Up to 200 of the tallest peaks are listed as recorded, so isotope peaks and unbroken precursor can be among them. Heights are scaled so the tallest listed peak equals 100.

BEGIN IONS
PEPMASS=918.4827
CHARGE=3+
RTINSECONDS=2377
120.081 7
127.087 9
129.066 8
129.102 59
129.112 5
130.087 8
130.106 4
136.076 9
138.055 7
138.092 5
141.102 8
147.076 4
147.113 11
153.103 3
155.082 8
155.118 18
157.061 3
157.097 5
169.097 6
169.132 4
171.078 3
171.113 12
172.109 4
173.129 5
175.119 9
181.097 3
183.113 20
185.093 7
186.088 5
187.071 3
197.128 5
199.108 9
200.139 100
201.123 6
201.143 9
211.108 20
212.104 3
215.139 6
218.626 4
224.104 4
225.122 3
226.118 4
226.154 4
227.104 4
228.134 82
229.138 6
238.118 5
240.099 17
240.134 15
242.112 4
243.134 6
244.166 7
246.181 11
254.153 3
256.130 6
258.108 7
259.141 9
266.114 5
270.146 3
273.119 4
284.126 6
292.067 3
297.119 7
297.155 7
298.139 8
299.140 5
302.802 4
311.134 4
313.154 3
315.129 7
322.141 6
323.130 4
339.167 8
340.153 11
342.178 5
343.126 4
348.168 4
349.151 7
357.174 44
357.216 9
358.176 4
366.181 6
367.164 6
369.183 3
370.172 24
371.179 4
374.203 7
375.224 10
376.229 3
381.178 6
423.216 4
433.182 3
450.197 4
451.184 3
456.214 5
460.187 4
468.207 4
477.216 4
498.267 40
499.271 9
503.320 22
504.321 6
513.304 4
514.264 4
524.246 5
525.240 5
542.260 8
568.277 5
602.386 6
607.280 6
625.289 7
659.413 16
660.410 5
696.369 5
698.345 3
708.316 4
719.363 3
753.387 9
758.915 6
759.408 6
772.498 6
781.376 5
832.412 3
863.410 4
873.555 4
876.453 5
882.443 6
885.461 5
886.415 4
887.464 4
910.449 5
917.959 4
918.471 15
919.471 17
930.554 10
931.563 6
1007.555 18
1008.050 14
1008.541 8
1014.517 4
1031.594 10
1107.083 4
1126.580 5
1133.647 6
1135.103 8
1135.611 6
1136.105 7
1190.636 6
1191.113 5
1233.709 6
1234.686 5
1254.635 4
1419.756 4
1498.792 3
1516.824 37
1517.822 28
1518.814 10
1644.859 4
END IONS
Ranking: {"NLEQGPTPSGQKPGETTTGTLGVKEVK": 0.99}
Mods: none; Calculated monoisotopic mass: 2752.4243 Da; Intensity explained: 66%; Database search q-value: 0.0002; Residues the ladder does not order: N1-L2, P6-T7, P8-K12, G14-E15
Matched peaks: 127.09 [internal-GP-CO] | 129.10 [y1-H2O] | 130.09 [y1-NH3] | 130.11 [y1-H2O 13C] | 147.11 [y1] | 155.08 [internal-GP] | 157.10 [internal-GV] | 171.11 [internal-LG] | 181.10 [internal-PT-H2O] | 185.09 [internal-PS] | 186.09 [internal-QG] | 187.07 [internal-GE] | 197.13 [internal-TL-H2O] | 199.11 [internal-PT] | 200.14 [a2] | 201.14 [a2 13C] | 211.11 [b2-NH3] | 215.14 [internal-TL] | 224.10 [internal-PSG-H2O] | 225.12 [internal-LE-H2O] | 226.15 [internal-KP] | 228.13 [b2] | 229.14 [b2 13C] | 238.12 [internal-GPT-H2O] | 240.10 [internal-EQ-H2O] | 242.11 [internal-PSG] | 243.13 [internal-LE] | 246.18 [y2] | 256.13 [internal-GPT] | 258.11 [internal-EQ] | 266.11 [internal-PGE-H2O] | 273.12 [internal-SGQ] | 284.13 [internal-PGE] | 297.12 [internal-EQG-H2O] | 315.13 [internal-EQG] | 339.17 [b3-H2O] | 340.15 [b3-NH3] | 357.17 [b3] | 357.22 [y3-H2O] | 358.18 [b3 13C] | 370.17 [internal-PSGQ] | 371.18 [internal-PSGQ 13C] | 375.22 [y3] | 376.23 [y3 13C] | 468.21 [b4-NH3] | 498.27 [internal-PSGQK] | 499.27 [internal-PSGQK 13C] | 503.32 [y4] | 504.32 [y4 13C] | 514.26 [a5] | 524.25 [b5-H2O] | 525.24 [b5-NH3] | 542.26 [b5] | 602.39 [y5] | 659.41 [y6] | 660.41 [y6 13C] | 758.92 [y15^2] | 772.50 [y7] | 873.56 [y8] | 930.55 [y9] | 931.56 [y9 13C] | 1007.56 [y20^2] | 1008.05 [y20^2 13C] | 1031.59 [y10] | 1126.58 [y23-NH3^2] | 1135.10 [y23^2] | 1135.61 [y23^2 13C] | 1136.11 [y23^2 13C2] | 1190.64 [y24-NH3^2] | 1233.71 [y12] | 1254.64 [b25^2] | 1419.76 [y14] | 1498.79 [y15-H2O] | 1516.82 [y15] | 1517.82 [y15 13C] | 1518.81 [y15 13C2]

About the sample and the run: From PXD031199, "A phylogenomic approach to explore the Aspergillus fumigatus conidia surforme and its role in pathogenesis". Conditions of this sample: material: conidial surface peptides (trypsin shaving); medium: potato dextrose agar. Digestion enzyme: trypsin. Instrument of acquisition: Q Exactive HF.